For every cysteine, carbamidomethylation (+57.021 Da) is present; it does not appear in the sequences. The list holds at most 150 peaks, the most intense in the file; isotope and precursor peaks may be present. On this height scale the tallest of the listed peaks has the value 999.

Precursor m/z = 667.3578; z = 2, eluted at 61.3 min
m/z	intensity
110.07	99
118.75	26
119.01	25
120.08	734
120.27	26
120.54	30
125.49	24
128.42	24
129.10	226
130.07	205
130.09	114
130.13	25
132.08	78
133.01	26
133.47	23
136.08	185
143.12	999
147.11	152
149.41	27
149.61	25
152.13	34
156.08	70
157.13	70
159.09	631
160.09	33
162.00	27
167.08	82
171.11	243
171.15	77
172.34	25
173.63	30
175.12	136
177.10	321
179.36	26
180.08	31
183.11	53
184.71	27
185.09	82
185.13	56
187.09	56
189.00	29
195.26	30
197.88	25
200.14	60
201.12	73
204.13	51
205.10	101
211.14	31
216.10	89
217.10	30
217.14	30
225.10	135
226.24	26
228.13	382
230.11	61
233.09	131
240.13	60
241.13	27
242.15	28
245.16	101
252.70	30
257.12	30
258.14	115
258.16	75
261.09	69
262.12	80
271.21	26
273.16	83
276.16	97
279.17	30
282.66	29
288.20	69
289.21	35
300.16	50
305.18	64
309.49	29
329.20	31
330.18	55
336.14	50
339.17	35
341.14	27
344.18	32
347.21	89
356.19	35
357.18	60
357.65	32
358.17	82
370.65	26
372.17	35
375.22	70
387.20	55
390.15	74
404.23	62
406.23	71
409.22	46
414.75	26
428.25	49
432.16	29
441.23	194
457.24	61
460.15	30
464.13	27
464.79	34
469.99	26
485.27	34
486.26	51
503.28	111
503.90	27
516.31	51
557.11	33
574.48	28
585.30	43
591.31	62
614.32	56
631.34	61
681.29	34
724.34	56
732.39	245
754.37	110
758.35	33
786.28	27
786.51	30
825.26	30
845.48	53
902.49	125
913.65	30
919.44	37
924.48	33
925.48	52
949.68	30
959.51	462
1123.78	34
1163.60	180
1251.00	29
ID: GIGFGGLTQQVEK
Estimated probability: 0.99
Mods: none
Molecular formula: C59H96N16O19
Calculated mass: 1332.7038 Da
Precursor error: -2.0 ppm
Matched intensity: 44%
Backbone bonds with an ion: 10 of 12
From protein: Cysteine and glycine-rich protein 3 (CSRP3, P50461)
Observed mass: 1332.701 Da
Annotated peaks: immonium F at 120.08, y1-H2O at 129.10, y1-NH3 at 130.09, a2 at 143.12, y1 at 147.11, b2 at 171.11, internal-GF-CO at 177.10, a3 at 200.14, internal-GF at 205.10, b3 at 228.13, internal-TQ at 230.11, internal-QQ at 257.12, y2-H2O at 258.14, internal-GFG at 262.12, y2 at 276.16, internal-QVE-H2O at 339.17, internal-QQV at 356.19, internal-QVE at 357.18, internal-TQQ at 358.17, y3 at 375.22, internal-TQQV at 457.24, y4-H2O at 485.27, y4-NH3 at 486.26, y4 at 503.28, y5-NH3 at 614.32, y5 at 631.34, y6 at 732.39, y7 at 845.48, y8 at 902.49, y11 at 1163.60

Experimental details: This one is from Homo sapiens. Experimental condition: clinical group: histologically normal; time: adult; material: heart; extract: basic reversed-phase peptide fractionation; method: basic reversed-phase fractionation, LTQ Orbitrap Elite; fraction: 24. MS/MS fragmentation: HCD.